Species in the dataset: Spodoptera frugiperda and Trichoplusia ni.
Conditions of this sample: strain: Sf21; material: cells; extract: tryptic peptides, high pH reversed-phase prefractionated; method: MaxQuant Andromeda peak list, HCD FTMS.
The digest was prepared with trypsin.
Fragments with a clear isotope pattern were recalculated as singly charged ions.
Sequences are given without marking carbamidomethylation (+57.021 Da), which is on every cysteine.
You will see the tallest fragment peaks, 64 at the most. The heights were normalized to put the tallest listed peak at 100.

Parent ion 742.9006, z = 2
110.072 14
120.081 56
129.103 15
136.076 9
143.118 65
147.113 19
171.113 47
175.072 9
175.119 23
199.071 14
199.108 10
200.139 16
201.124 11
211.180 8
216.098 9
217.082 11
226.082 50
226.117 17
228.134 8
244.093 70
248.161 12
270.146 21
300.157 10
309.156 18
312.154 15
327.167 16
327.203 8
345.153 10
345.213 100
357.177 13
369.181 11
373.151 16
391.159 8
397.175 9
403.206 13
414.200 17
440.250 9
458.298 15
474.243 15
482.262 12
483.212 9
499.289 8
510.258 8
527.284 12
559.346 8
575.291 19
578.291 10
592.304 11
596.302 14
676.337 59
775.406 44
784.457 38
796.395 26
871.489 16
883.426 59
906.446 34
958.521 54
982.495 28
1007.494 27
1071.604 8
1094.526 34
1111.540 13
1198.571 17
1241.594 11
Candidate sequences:
#1 GLENISSPQTLPTK: 0.99
PTMs: none; Calculated monoisotopic mass: 1483.7882 Da; Error: -1.1 ppm; Matched intensity: 39%; Bond coverage: 11 of 13; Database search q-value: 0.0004; Neutral mass: 1483.787 Da; Order not shown by the fragments: G1-L2, P8-Q9
Peak annotations:
m/z 147.11: y1
m/z 248.16: y2
m/z 345.21: y3
m/z 458.30: y4
m/z 559.35: y5
m/z 784.46: y7
m/z 871.49: y8
m/z 958.52: y9
m/z 1071.60: y10
m/z 171.11: b2
m/z 300.16: b3
m/z 414.20: b4
m/z 527.28: b5
m/z 129.10: y1-18
m/z 327.20: y3-18
m/z 397.18: b4-17
m/z 510.26: b5-17
m/z 596.30: b6-18
m/z 143.12: a2
m/z 499.29: a5
m/z 309.16: int(PQT-18)
m/z 327.17: int(PQT)
m/z 357.18: int(LEN)
m/z 440.25: int(PQTL)